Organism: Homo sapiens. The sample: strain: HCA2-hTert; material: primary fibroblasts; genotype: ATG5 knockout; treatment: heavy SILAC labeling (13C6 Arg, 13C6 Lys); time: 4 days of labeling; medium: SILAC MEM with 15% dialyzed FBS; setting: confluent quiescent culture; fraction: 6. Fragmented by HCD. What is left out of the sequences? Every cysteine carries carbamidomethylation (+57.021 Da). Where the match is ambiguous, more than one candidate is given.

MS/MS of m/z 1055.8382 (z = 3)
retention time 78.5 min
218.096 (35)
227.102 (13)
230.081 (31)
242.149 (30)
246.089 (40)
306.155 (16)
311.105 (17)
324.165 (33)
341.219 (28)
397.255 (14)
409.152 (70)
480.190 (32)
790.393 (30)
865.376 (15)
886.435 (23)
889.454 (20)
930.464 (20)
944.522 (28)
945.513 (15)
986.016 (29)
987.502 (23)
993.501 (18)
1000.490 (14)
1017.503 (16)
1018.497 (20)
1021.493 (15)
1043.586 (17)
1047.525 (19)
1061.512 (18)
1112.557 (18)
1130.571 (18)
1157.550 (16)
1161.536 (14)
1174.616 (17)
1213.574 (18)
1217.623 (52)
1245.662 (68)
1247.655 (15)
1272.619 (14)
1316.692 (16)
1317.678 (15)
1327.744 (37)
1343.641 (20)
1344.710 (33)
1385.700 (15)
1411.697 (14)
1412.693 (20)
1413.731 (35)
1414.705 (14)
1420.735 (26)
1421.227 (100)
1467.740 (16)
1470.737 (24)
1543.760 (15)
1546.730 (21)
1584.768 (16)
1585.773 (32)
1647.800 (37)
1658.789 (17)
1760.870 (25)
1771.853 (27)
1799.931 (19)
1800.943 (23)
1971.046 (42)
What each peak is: 397.255 (y3 +HLK), 790.393 (y6 +FMD), 889.454 (y7 +V), 1017.503 (y8 +Q), 1217.623 (y10 +SL), 1316.692 (y11 +V), 1546.730 (y13 +DD), 1647.800 (y14 +T), 1760.870 (y15 +L), 1971.046 (y17 +PI), 986.016 (y17++), 1343.641 (y24++), 246.089 (b2 +NM), 409.152 (b3 +Y), 480.190 (b4 +A), 1000.490 (y8-NH3), 1413.731 (y12-H2O), 1414.705 (y12-NH3), 218.096 (a2), 341.219 (internal LQV)
Proposed sequence: NMYAWGQESGAPILTDDVSLQVFMDHLK
Estimated probability: 90%
Modified residues: none
Calculated monoisotopic mass: 3164.4947 Da
Precursor error: -0.6 ppm
Share of listed intensity explained: 37%
Bond coverage: 13 of 27
From protein: Protein transport protein Sec23A (SEC23A, Q15436)
Species: Homo sapiens
Residues whose order the peaks leave open: N1-M2, W5-A11, P12-I13, S19-L20, F23-D25, H26-K28